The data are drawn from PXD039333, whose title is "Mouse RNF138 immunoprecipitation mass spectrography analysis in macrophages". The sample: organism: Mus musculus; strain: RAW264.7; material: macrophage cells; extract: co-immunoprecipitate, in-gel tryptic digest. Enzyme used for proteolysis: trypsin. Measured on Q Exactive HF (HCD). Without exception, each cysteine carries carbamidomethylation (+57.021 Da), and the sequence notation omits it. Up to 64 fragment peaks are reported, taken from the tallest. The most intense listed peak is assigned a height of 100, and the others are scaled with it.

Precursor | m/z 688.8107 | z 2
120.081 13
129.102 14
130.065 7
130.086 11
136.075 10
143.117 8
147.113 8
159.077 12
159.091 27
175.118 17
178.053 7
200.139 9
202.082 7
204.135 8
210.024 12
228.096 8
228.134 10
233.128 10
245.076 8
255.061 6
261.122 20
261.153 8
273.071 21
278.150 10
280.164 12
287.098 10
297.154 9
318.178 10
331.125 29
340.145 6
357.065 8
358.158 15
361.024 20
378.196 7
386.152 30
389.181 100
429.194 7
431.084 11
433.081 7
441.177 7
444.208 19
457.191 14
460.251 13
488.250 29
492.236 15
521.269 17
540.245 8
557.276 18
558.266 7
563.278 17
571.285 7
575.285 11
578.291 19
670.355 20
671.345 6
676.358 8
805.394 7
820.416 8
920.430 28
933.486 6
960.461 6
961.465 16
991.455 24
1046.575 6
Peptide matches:
#1 (fo)-DELADEIANSSGK, probability 85%
PTMs: formylation on the N-terminus | Molecular formula: C55H89N15O26 | Precursor mass error: -2.5 ppm | Intensity explained: 28% | Cleavages seen: 10 of 12 | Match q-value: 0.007
Interpreted peaks: 147.113 -> y1 | 204.135 -> y2 | 378.196 -> y4 | 492.236 -> y5 | 563.278 -> y6 | 676.358 -> y7 | 805.394 -> y8 | 920.430 -> y9 | 991.455 -> y10 | 273.071 -> b2 | 386.152 -> b3 | 457.191 -> b4 | 129.102 -> y1-18 | 130.086 -> y1-17 | 255.061 -> b2-18 | 245.076 -> a2 | 358.158 -> a3 | 429.194 -> a4